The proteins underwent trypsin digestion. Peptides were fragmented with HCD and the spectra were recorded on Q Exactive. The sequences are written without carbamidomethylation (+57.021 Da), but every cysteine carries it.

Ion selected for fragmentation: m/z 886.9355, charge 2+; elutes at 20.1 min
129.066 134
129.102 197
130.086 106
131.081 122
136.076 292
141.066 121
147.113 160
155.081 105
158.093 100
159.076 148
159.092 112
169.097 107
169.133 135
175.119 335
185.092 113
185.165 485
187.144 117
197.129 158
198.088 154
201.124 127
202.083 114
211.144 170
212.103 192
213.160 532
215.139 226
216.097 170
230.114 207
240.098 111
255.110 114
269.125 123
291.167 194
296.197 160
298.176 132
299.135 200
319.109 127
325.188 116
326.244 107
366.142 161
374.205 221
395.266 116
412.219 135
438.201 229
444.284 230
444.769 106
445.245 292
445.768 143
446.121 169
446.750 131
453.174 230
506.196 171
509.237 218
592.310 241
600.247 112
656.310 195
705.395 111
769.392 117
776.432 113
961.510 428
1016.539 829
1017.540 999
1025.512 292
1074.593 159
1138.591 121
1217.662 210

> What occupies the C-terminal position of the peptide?
K, lysine.

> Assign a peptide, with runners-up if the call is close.
GAGTNSFIGGAALFAM[Oxidation]SGK 0.98

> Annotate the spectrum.
129.066 is b2 | 129.102 is y1-H2O | 130.086 is y1-NH3 | 147.113 is y1 | 158.093 is a3 | 269.125 is b4-H2O | 291.167 is y3 | 374.205 is y4-CH4SO | 438.201 is y4 | 509.237 is y5 | 592.310 is y6-CH4SO | 656.310 is y6 | 705.395 is y7-CH4SO | 769.392 is y7 | 776.432 is y8-CH4SO | 961.510 is y11-CH4SO | 1025.512 is y11 | 1074.593 is y12-CH4SO | 1138.591 is y12

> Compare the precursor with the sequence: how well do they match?
The computed m/z is 886.9354; the error is therefore +0.1 ppm.

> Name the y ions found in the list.
y1, y3, y4, y5, y6, y7, y11 and y12.

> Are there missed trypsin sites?
None.